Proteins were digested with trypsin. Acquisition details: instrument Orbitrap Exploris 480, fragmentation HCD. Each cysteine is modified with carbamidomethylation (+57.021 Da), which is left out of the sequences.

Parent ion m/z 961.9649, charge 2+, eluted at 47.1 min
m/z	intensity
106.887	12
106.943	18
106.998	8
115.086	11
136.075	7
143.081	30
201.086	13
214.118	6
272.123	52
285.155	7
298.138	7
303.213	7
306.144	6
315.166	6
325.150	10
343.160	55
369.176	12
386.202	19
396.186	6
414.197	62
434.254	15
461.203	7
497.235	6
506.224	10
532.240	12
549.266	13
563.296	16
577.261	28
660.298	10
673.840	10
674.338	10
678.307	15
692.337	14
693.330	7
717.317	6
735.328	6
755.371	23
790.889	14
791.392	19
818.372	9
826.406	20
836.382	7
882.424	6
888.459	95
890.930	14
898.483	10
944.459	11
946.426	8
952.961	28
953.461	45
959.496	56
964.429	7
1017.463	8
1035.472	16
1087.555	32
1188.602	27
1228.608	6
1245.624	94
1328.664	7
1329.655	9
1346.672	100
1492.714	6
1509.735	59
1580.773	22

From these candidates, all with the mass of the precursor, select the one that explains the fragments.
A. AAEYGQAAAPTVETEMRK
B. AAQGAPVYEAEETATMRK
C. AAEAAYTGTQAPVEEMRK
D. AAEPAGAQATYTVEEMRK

AAEAAYTGTQAPVEEMRK, listed as C. In terms of matched b and y ions, the counts are 7 for A, 4 for B, 27 for C and 10 for D.

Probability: 99%
Fragment ions: y12 1346.672, y7 888.459, y11 1245.624, b5 414.197, y13 1509.735, y8 959.496, b4 343.160, b3 272.123, prec-NH3^2 953.461, y9 1087.555, b2 143.081, prec-H2O^2 952.961, b6 577.261, y10 1188.602, y13^2 755.371, y14 1580.773, y15^2 826.406, y14^2 iso1 791.392, a5 386.202, b11 1035.472, y4 563.296, b7 678.307, y3 434.254, y14^2 790.889, y16^2 890.930, y5 692.337, int. AE 201.086, a6 549.266, a2 115.086, b4-H2O 325.150, y12^2 iso1 674.338, y12^2 673.840, b7-H2O 660.298, b9-H2O 818.372, y12-NH3 1329.655, b10-H2O 946.426, b11-H2O 1017.463, b10 964.429, b9 836.382, y12-H2O 1328.664, immonium Y 136.075, y2 303.213, int. AAY 306.144, b5-H2O 396.186, b8 735.328, y13-NH3 1492.714, y16-NH3^2 882.424, b8-H2O 717.317, a4 315.166